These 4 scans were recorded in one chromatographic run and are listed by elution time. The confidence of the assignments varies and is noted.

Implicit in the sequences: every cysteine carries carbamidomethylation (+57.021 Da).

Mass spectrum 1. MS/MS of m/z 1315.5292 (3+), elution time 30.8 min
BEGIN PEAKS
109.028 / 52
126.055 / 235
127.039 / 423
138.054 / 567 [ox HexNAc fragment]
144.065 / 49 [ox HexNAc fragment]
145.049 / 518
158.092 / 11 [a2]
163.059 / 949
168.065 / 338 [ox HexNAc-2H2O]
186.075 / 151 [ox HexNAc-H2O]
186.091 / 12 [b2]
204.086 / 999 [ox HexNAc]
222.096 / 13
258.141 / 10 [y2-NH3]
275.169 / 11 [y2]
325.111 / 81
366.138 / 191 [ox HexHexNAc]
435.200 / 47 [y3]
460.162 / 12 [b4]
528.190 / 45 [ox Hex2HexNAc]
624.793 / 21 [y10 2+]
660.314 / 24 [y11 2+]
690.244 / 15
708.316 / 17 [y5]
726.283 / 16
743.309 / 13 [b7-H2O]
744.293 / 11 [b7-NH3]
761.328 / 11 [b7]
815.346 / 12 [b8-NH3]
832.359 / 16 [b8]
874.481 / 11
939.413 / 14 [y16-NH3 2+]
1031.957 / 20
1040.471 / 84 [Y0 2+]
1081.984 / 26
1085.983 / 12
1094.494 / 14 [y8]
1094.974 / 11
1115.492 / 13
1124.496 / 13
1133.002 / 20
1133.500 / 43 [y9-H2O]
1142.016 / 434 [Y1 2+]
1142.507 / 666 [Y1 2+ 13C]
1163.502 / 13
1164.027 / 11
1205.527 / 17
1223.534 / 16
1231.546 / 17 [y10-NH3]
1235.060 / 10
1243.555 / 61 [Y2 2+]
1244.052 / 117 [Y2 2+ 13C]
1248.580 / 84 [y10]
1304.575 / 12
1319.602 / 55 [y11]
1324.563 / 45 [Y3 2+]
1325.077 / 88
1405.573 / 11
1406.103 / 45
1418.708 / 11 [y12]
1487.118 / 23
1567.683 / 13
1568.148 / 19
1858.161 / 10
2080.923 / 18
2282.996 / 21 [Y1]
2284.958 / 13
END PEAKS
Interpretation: NAN[Glycan:HexNAc2Hex9]CTTVAPGRTECICQK - 90%
Molecular formula: C151H254N30O85S3
Theoretical neutral mass: 3943.5637 Da
Species: Homo sapiens

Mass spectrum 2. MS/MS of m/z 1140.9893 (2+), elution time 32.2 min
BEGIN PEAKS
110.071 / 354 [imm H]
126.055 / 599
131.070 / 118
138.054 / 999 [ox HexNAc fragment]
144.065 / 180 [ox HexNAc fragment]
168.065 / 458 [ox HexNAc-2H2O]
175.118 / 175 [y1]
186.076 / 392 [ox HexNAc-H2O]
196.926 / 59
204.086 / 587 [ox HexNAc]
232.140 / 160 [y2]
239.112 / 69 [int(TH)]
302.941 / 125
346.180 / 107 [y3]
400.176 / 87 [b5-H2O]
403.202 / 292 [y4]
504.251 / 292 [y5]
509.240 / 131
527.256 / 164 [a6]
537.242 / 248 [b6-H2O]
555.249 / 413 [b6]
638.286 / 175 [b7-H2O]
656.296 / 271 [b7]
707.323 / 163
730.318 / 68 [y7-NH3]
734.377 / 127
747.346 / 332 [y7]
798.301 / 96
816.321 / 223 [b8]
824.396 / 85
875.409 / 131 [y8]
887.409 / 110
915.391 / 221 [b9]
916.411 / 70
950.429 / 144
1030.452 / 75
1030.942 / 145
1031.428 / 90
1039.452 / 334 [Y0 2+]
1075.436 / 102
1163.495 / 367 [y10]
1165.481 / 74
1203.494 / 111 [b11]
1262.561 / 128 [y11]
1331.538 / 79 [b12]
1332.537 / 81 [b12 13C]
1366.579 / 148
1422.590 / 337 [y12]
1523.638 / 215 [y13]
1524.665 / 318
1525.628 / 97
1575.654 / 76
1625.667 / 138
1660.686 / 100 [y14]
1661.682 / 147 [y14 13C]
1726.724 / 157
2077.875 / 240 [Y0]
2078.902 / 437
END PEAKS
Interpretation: TGTGTHTCVCQQGWTGNGR + O-linked sugar of composition HexNAc1 (+203.079 Da) (site open) - 90%

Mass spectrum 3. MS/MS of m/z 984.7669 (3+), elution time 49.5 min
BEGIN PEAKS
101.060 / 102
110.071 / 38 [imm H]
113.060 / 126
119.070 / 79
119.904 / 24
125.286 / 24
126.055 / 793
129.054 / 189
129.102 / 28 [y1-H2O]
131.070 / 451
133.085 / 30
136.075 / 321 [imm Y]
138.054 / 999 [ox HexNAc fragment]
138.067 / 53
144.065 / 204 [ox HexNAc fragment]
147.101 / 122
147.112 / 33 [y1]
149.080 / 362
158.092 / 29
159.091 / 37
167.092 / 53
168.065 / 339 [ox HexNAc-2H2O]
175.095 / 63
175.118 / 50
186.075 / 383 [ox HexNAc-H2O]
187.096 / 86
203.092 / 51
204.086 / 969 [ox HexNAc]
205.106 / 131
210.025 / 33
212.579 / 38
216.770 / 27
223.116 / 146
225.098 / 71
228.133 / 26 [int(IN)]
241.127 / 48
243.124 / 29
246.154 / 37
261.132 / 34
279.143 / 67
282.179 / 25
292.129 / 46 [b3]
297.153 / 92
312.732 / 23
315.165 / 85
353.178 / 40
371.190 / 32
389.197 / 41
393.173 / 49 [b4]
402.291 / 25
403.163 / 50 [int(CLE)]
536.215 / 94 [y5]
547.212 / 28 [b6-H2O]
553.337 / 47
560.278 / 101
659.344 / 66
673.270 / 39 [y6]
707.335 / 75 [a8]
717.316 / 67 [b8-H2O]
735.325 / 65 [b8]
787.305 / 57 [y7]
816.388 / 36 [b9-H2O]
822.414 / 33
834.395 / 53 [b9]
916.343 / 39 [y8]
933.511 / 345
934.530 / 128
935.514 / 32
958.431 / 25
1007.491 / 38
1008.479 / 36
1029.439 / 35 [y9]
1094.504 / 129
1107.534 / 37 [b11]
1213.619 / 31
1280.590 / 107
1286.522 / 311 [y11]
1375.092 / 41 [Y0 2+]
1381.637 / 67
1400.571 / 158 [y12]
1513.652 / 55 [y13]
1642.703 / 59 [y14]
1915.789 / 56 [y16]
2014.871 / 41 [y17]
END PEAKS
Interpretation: AGYT[Glycan:O-HexNAc1]GDGIVCLEINPCLENHGGCDK - 90%
Molecular formula: C121H190N34O46S3
Theoretical neutral mass: 2951.2736 Da
Species: Homo sapiens

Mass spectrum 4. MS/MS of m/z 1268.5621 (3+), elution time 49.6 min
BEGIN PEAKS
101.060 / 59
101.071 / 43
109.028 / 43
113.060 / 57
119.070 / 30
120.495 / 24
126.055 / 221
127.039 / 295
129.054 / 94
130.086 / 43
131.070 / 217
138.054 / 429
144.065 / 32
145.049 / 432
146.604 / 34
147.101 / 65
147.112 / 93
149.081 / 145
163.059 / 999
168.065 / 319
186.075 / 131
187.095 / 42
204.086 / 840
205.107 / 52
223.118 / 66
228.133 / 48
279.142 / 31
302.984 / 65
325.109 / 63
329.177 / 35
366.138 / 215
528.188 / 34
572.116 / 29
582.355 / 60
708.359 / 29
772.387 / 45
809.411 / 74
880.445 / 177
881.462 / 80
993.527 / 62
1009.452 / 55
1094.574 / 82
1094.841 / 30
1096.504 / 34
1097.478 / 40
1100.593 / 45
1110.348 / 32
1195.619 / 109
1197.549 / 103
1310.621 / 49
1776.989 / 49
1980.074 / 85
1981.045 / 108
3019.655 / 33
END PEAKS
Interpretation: unidentified

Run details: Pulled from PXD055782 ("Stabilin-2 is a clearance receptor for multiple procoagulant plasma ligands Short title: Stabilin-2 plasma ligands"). The sample comes from Homo sapiens. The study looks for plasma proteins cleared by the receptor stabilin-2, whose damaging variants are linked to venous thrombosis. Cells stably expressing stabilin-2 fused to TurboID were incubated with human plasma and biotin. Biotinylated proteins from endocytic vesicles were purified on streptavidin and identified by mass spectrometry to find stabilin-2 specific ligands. The sample: material: cultured cells incubated with human plasma; treatment: human plasma and biotin (TurboID proximity labeling); extract: streptavidin pull-down of biotinylated proteins. Protein cleavage by trypsin. These are HCD spectra acquired on Q Exactive.